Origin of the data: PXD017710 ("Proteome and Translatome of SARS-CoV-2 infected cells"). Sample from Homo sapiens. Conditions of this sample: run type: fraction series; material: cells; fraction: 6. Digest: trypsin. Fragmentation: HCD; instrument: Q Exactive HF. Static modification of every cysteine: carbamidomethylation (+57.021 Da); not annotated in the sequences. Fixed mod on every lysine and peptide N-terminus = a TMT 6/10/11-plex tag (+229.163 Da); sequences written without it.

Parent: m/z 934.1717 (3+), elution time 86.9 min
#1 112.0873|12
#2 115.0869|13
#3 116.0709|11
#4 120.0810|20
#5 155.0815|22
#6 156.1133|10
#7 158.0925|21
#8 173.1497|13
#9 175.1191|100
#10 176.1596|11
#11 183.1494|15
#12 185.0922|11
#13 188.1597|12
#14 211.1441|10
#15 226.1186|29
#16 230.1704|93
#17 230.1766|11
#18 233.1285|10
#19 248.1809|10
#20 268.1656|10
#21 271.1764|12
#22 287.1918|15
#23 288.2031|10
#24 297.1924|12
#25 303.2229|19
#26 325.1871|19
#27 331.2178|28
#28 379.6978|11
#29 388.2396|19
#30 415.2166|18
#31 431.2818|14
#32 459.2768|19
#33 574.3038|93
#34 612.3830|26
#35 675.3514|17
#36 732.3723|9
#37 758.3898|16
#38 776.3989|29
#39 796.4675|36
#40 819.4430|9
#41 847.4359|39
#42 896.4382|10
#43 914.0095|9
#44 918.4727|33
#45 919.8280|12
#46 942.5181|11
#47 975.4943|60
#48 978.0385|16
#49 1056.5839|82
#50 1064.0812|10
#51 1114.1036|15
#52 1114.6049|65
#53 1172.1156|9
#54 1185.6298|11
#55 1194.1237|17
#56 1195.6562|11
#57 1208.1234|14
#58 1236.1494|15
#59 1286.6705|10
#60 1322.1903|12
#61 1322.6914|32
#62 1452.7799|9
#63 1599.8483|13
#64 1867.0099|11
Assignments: [(175.1191, "y1 +R"), (288.2031, "y2 +L"), (612.3830, "y6"), (796.4675, "y8 +PS"), (1056.5839, "y10 +PY"), (1114.1036, "y21^2"), (331.2178, "b1 +T"), (388.2396, "b2 +G"), (459.2768, "b3 +A"), (574.3038, "b4 +D"), (675.3514, "b5 +T"), (776.3989, "b6 +T"), (847.4359, "b7 +A"), (918.4727, "b8 +A"), (975.4943, "b9 +G"), (1185.6298, "b11 +PL"), (158.0925, "y1-NH3"), (271.1764, "y2-NH3"), (1195.6562, "y11-NH3"), (758.3898, "b6-H2O"), (303.2229, "a1"), (431.2818, "a3"), (819.4430, "a7"), (155.0815, "int(GP)"), (183.1494, "int(PL-CO)"), (185.0922, "int(PS)"), (211.1441, "int(PL)"), (226.1186, "int(AGP)"), (268.1656, "int(GPL)"), (325.1871, "int(PGAV)"), (112.0873, "imm. R-NH3"), (120.0810, "imm. F"), (230.1704, "tag ion")]
Putative IDs:
  TGADTTAAGPLFQQRPYPSPGAVLR: confident
PTMs: only the fixed ones
Molecular formula: C122[13C]4H199N34[15N]O37
Bonds covered: 15 of 24
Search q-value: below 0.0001
Protein match: Polyglutamine-binding protein 1 (PQBP1, O60828)
Taxon: Homo sapiens
Observed mass: 2799.493 Da
Residues whose order the peaks leave open: P10-L11, F12-R15, P16-Y17, P18-S19, P20-V23